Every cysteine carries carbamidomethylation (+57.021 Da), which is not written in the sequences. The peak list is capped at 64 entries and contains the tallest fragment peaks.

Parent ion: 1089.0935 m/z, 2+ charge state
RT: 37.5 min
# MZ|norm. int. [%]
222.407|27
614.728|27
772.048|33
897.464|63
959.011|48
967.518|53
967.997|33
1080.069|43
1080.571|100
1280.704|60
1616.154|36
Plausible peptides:
  QQRPSLNQSIKPQNQSVPK - about even
Peaks accounted for:
m/z 897.464: y8
m/z 1280.704: b11
m/z 967.518: b17^2
m/z 959.011: b17-NH3^2
m/z 1080.069: precursor-H2O^2
m/z 1080.571: precursor-NH3^2

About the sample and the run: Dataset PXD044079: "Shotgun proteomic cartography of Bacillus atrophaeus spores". Material from Bacillus atrophaeus ATCC 9372 was analysed. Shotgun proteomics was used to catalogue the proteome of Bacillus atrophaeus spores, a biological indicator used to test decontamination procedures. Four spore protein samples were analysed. Sample conditions: strain: ATCC 9372; material: spores; extract: SDS-PAGE single band, trypsin digest. Digestion of the proteins employed trypsin. Measured on Q Exactive HF.